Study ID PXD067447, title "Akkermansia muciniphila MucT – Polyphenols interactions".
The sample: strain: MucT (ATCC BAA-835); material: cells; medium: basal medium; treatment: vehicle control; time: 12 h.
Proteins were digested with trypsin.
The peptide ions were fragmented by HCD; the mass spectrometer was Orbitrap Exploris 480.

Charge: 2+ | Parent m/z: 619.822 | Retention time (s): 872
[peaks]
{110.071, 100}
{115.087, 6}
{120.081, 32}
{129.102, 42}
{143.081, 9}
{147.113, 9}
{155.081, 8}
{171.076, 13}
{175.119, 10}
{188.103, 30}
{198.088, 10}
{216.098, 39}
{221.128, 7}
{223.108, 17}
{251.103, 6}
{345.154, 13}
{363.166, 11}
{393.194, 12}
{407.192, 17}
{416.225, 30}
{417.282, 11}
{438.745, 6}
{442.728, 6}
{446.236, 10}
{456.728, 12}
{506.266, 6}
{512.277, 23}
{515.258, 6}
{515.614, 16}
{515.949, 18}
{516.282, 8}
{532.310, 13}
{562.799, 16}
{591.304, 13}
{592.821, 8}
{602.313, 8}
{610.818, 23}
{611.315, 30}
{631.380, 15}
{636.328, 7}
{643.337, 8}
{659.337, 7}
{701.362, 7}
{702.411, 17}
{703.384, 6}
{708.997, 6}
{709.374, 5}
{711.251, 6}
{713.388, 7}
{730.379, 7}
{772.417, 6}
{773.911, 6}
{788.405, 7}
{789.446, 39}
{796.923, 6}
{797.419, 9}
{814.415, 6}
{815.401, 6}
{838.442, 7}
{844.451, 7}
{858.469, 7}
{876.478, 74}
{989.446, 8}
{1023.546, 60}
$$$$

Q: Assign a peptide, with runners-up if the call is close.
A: NTFSSAVDKAAK
Certainty: 99%

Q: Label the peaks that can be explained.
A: {"115.087": "int(AA-CO)", "120.081": "imm. F", "129.102": "y1-H2O", "143.081": "int(AA)", "147.113": "y1", "188.103": "a2", "198.088": "b2-H2O", "216.098": "b2", "345.154": "b3-H2O", "363.166": "b3", "417.282": "y4", "438.745": "y9++", "512.277": "y10++", "532.310": "y5", "562.799": "y11++", "610.818": "precursor-H2O++", "611.315": "precursor-H2O++ isotope", "631.380": "y6", "702.411": "y7", "772.417": "y8-NH3", "789.446": "y8", "858.469": "y9-H2O", "876.478": "y9", "1023.546": "y10"}